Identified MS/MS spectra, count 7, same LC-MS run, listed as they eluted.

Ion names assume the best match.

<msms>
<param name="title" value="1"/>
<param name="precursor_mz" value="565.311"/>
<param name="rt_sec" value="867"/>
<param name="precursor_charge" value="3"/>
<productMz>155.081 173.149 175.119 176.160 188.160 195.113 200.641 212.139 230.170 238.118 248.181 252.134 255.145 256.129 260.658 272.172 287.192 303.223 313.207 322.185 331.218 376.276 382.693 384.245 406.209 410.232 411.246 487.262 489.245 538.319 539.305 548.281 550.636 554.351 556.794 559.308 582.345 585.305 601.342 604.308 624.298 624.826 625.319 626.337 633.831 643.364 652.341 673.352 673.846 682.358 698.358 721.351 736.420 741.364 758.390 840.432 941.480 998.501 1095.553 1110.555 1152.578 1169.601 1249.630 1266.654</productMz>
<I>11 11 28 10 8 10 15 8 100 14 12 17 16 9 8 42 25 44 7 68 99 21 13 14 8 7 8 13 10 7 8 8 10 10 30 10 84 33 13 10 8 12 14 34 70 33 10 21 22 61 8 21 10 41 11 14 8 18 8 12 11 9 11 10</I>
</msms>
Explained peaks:
* 175.119 = y1
* 272.172 = y2
* 643.364 = y5
* 322.185 = y5++
* 758.390 = y6
* 556.794 = y10++
* 1169.601 = y11
* 585.305 = y11++
* 633.831 = y12++
* 682.358 = y13++
* 331.218 = b1
* 582.345 = b4
* 736.420 = b6
* 1266.654 = b11
* 255.145 = y2-NH3
* 411.246 = y3-NH3
* 538.319 = y4-H2O
* 539.305 = y4-NH3
* 626.337 = y5-NH3
* 741.364 = y6-NH3
* 840.432 = y7-NH3
* 941.480 = y8-NH3
* 998.501 = y9-NH3
* 1095.553 = y10-NH3
* 548.281 = y10-NH3++
* 1152.578 = y11-NH3
* 624.826 = y12-H2O++
* 625.319 = y12-NH3++
* 673.352 = y13-H2O++
* 673.846 = y13-NH3++
* 1249.630 = b11-NH3
* 303.223 = a1
* 554.351 = a4
* 559.308 = parent-H2O+++
* 155.081 = int. PG
* 195.113 = int. PP
* 238.118 = int. PGT-H2O
* 252.134 = int. PPG
* 256.129 = int. PGT
* 406.209 = int. PPGPG
* 230.170 = whole tag
Candidate sequences: {"(+229.16)-TPPGPGTVDSQRPR": 0.99}
Protein: Protein TANC1 (Tanc1, Q6F6B3); Protein positions: 468-481; Taxon: Rattus norvegicus

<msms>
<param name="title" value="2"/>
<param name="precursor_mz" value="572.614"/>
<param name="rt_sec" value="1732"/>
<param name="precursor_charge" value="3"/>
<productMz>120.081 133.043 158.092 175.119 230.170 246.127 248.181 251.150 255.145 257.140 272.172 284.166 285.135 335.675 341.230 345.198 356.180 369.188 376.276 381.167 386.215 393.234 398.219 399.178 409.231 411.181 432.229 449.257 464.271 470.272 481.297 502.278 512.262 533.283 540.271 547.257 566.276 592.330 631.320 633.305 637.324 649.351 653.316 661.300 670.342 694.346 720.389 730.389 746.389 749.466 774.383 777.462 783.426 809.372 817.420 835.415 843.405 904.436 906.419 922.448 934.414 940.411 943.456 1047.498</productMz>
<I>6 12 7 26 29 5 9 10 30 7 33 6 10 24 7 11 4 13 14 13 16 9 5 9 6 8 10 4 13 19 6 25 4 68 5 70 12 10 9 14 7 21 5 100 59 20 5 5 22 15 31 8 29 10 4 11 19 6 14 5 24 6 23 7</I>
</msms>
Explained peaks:
* 175.119 = y1
* 566.276 = y4
* 393.234 = b1
* 464.271 = b2
* 592.330 = b3
* 649.351 = b4
* 720.389 = b5
* 835.415 = b6
* 922.448 = b7
* 158.092 = y1-NH3
* 502.278 = y4-CH4SO
* 631.320 = y5-CH4SO
* 730.389 = y6-CH4SO
* 817.420 = y7-CH4SO
* 904.436 = b7-H2O
* 120.081 = imm(F)
* 230.170 = whole tag
Candidate sequences: {"(+229.16)-YAQGADSVEPM(+15.99)FR": 0.90}

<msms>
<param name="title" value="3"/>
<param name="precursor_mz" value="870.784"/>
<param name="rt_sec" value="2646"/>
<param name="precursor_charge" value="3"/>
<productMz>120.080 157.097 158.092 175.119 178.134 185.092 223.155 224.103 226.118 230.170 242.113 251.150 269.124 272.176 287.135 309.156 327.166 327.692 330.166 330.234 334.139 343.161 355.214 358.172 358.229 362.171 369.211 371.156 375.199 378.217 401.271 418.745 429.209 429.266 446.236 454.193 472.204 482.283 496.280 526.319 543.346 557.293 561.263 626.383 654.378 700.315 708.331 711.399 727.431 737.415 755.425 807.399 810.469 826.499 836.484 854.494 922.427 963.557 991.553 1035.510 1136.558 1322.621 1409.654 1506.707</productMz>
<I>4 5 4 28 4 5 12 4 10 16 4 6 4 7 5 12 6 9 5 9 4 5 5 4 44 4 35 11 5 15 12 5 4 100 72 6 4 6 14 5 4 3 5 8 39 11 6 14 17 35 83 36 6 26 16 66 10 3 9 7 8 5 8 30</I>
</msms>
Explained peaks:
* 175.119 = y1
* 375.199 = y3
* 446.236 = y4
* 561.263 = y5
* 708.331 = y6
* 807.399 = y7
* 922.427 = y8
* 1035.510 = y9
* 1136.558 = y10
* 1322.621 = y12
* 1409.654 = y13
* 1506.707 = y14
* 358.229 = b1
* 429.266 = b2
* 526.319 = b3
* 654.378 = b4
* 755.425 = b5
* 854.494 = b6
* 991.553 = b7
* 496.280 = b7++
* 158.092 = y1-NH3
* 287.135 = y2-NH3
* 358.172 = y3-NH3
* 429.209 = y4-NH3
* 737.415 = b5-H2O
* 836.484 = b6-H2O
* 330.234 = a1
* 401.271 = a2
* 626.383 = a4
* 727.431 = a5
* 826.499 = a6
* 963.557 = a7
* 157.097 = int. PS-CO
* 185.092 = int. PS
* 223.155 = int. HL-CO
* 224.103 = int. PSG-H2O
* 226.118 = int. PQ
* 242.113 = int. PSG
* 251.150 = int. HL
* 309.156 = int. PQT-H2O
* 327.166 = int. PQT
* 330.166 = int. TLD
* 334.139 = int. FDA
* 362.171 = int. DVF
* 371.156 = int. PSGE
* 472.204 = int. PSGET
* 120.080 = imm(F)
* 230.170 = whole tag
Candidate sequences: {"(+229.16)-QAPQTVHLPSGETLDVFDAAER": 0.99}
Protein: Cytoplasmic aconitate hydratase (Aco1, Q63270); Protein positions: 737-758; Taxon: Rattus norvegicus

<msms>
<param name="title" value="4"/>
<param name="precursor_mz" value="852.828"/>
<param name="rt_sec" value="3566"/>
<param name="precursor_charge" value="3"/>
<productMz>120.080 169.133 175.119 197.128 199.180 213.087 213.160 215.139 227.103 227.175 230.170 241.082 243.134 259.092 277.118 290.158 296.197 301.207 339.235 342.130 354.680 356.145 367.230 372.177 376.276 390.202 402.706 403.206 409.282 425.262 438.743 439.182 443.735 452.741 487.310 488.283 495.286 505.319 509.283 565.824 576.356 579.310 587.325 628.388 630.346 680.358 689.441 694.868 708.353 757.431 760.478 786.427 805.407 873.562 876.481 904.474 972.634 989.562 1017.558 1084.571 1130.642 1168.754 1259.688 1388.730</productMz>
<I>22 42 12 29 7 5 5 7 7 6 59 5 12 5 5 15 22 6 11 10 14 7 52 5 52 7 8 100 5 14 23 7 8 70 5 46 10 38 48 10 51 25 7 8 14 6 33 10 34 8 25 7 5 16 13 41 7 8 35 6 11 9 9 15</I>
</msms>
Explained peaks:
* 376.276 = y1
* 505.319 = y2
* 576.356 = y3
* 689.441 = y4
* 760.478 = y5
* 873.562 = y6
* 972.634 = y7
* 1168.754 = y9
* 367.230 = b1
* 579.310 = b3
* 290.158 = b3++
* 708.353 = b4
* 354.680 = b4++
* 805.407 = b5
* 403.206 = b5++
* 904.474 = b6
* 452.741 = b6++
* 1017.558 = b7
* 509.283 = b7++
* 1130.642 = b8
* 565.824 = b8++
* 1259.688 = b9
* 630.346 = b9++
* 1388.730 = b10
* 694.868 = b10++
* 487.310 = y2-H2O
* 443.735 = b6-H2O++
* 339.235 = a1
* 680.358 = a4
* 876.481 = a6
* 989.562 = a7
* 169.133 = int. PV-CO
* 197.128 = int. PV
* 199.180 = int. LL-CO
* 213.087 = int. PD
* 213.160 = int. VL
* 215.139 = int. LE-CO
* 227.103 = int. EP
* 227.175 = int. LL
* 241.082 = int. EE-H2O
* 243.134 = int. LE
* 259.092 = int. EE
* 296.197 = int. PVV
* 342.130 = int. PDE
* 356.145 = int. EEP
* 372.177 = int. LEE
* 409.282 = int. PVVL
* 439.182 = int. PDEP
* 230.170 = whole tag
Candidate sequences: {"(+229.16)-HPDEPVLLEEPVVLALAEK(+229.16)": 0.99}
Protein: Aldo-keto reductase family 1 member A1 (Akr1a1, P51635); Protein positions: 222-240; Taxon: Rattus norvegicus

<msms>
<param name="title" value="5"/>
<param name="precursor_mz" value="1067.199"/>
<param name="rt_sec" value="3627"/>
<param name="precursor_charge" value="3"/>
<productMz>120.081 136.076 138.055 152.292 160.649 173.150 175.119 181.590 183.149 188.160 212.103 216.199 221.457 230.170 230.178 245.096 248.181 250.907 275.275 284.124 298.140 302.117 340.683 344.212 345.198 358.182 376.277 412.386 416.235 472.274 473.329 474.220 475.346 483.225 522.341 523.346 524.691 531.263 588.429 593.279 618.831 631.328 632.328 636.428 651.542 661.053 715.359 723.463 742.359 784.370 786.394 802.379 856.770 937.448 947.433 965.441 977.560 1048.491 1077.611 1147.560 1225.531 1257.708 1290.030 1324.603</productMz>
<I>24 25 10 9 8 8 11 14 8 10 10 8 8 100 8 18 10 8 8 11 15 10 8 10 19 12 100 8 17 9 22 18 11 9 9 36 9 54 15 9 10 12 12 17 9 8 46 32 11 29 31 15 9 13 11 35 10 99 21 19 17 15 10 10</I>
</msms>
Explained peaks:
* 376.277 = y1
* 523.346 = y2
* 636.428 = y3
* 723.463 = y4
* 1077.611 = y8
* 472.274 = b2
* 715.359 = b4
* 786.394 = b5
* 1048.491 = b7
* 1147.560 = b8
* 1257.708 = y10-CH4SO
* 298.140 = int. PAE
* 302.117 = int. PM(+15.99)G
* 120.081 = imm(F)
* 230.170 = whole tag
Candidate sequences: {"(+229.16)-QNQDAFDVIITDSSDPM(+15.99)GPAESLFK(+229.16)": 0.90}

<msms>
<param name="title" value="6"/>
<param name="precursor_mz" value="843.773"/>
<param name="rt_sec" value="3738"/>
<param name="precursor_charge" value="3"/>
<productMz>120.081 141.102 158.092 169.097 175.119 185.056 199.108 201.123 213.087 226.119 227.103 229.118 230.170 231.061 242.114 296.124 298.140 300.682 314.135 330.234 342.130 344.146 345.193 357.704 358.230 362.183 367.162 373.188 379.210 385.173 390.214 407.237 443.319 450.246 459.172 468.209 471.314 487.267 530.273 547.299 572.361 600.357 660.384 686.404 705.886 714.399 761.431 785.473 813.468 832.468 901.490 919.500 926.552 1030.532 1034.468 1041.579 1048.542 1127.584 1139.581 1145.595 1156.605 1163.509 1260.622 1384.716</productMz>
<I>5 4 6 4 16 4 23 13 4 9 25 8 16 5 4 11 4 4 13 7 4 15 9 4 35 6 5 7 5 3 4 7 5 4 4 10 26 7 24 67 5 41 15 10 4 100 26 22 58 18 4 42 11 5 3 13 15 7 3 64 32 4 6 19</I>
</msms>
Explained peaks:
* 175.119 = y1
* 379.210 = y3
* 450.246 = y4
* 547.299 = y5
* 660.384 = y6
* 761.431 = y7
* 832.468 = y8
* 919.500 = y9
* 1048.542 = y10
* 1145.595 = y11
* 1260.622 = y12
* 358.230 = b1
* 471.314 = b2
* 600.357 = b3
* 714.399 = b4
* 813.468 = b5
* 926.552 = b6
* 1041.579 = b7
* 1156.605 = b8
* 1384.716 = b10
* 158.092 = y1-NH3
* 362.183 = y3-NH3
* 530.273 = y5-NH3
* 901.490 = y9-H2O
* 1030.532 = y10-H2O
* 1127.584 = y11-H2O
* 1139.581 = b8-NH3
* 330.234 = a1
* 443.319 = a2
* 572.361 = a3
* 686.404 = a4
* 785.473 = a5
* 141.102 = int. PA-CO
* 169.097 = int. PA
* 199.108 = int. PE-CO
* 201.123 = int. LD-CO
* 213.087 = int. DP
* 226.119 = int. PAG
* 227.103 = int. PE
* 229.118 = int. LD
* 231.061 = int. DD
* 296.124 = int. PES-H2O
* 314.135 = int. PES
* 342.130 = int. DPE
* 344.146 = int. LDD
* 373.188 = int. PAGF
* 385.173 = int. PESA
* 459.172 = int. DDLD
* 120.081 = imm(F)
* 230.170 = whole tag
Candidate sequences: {"(+229.16)-QLENVLDDLDPESATLPAGFR": 0.99}
Protein: Tropomodulin-2 (Tmod2, P70566); Protein positions: 31-51; Taxon: Rattus norvegicus

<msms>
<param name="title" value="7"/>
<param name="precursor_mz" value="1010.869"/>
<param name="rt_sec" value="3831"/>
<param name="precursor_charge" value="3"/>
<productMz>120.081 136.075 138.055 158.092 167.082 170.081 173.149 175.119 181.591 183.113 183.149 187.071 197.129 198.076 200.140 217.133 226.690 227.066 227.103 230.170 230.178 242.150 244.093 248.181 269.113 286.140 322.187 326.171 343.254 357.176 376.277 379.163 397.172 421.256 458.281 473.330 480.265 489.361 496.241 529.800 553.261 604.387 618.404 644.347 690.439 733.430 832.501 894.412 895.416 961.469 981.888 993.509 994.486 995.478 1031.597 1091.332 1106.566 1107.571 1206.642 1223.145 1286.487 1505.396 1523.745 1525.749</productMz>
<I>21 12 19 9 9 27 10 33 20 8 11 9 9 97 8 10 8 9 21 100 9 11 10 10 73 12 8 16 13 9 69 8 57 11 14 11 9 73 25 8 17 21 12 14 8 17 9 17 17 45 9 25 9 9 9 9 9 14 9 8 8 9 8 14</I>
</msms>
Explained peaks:
* 376.277 = y1
* 489.361 = y2
* 618.404 = y3
* 733.430 = y4
* 832.501 = y5
* 1031.597 = y7
* 343.254 = b1
* 458.281 = b2
* 644.347 = b4
* 961.469 = b7
* 357.176 = int. DLQ
* 230.170 = whole tag
Candidate sequences: {"(+229.16)-LDGETTDLQDQIAELQAQVDELK(+229.16)": 0.90}
Protein: Myosin-10 (Myh10, Q9JLT0); Protein positions: 1060-1082; Taxon: Rattus norvegicus

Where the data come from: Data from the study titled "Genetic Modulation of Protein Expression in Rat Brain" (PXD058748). Material from Rattus norvegicus was analysed. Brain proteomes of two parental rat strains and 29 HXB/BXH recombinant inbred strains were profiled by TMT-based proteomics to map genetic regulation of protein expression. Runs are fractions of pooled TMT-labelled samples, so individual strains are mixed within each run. Conditions of this sample: material: whole brain. Proteins were proteolysed with trypsin. Measured on Orbitrap Fusion (HCD).